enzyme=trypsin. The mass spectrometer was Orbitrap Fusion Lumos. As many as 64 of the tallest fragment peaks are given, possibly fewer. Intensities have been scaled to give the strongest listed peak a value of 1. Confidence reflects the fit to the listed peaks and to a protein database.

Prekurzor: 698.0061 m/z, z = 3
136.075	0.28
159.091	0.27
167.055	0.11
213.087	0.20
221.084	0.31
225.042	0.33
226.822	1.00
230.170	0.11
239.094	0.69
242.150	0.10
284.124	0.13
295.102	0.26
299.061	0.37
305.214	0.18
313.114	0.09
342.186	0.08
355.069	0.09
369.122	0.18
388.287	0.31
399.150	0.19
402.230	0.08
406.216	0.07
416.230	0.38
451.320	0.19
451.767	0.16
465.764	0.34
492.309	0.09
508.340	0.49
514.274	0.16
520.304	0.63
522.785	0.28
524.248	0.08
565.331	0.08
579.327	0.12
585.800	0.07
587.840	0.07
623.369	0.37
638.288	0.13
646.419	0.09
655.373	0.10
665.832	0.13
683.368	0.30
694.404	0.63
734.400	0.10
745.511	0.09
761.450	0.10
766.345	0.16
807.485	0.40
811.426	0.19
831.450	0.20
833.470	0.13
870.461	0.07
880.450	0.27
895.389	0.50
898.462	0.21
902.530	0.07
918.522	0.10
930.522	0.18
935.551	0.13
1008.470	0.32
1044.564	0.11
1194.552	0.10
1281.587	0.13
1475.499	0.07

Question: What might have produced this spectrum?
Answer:
  [TMTpro]-SGAYQSWIEQNYEGR | high

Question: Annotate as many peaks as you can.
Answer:
immonium Y: 136.075
immonium W: 159.091
tag ion: 305.214
a3: 492.309
b3: 520.304
y4: 524.248
y5: 638.288
a4: 655.373
b4: 683.368
y6: 766.345
b5: 811.426
a6: 870.461
b6-H2O: 880.450
y7: 895.389
b6: 898.462
y8: 1008.470
y9: 1194.552
y10: 1281.587